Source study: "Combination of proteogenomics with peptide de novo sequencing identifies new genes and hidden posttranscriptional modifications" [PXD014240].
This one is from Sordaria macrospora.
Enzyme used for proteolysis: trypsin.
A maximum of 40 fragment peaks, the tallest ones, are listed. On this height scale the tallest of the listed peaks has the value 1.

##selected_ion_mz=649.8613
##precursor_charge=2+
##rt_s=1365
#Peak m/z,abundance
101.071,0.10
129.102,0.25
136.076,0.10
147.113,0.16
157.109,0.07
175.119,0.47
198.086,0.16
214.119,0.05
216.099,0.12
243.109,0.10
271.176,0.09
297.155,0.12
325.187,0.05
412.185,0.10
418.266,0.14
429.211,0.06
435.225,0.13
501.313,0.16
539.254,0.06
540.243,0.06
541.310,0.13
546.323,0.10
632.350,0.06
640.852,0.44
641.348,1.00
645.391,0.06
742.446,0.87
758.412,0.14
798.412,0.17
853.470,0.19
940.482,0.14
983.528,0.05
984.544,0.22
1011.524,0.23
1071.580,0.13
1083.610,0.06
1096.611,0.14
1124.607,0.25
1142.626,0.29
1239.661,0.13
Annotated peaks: 175.119 y1; 501.313 y5; 758.412 y7; 1071.580 y10; 1142.626 y11; 541.310 b5; 798.412 b7; 435.225 b8²⁺; 940.482 b9; 1011.524 b10; 1124.607 b11; 157.109 y1-H2O; 271.176 y2-NH3; 983.528 a10; 1096.611 a11; 640.852 precursor-H2O²⁺; 641.348 precursor-NH3²⁺; 214.119 internal AAA; 101.071 imm Q
Likeliest peptide: RAALEQEAAALR
Confidence: almost certain
Modified residues: none | Mass error: -1.7 ppm | Intensity explained: 57% | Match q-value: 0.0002 | Source protein: GYF domain-containing protein (SMACR_07280, A0A8S8ZI36) | Species: Sordaria macrospora
Further peaks fit a co-eluting peptide: QSVNQPVQTGLK (2+), giving 147.113 y1; 216.099 b2; 418.266 y4; 429.211 b4; 546.323 y5; 645.391 y6; 742.446 y7; 984.544 y9; 1083.610 y10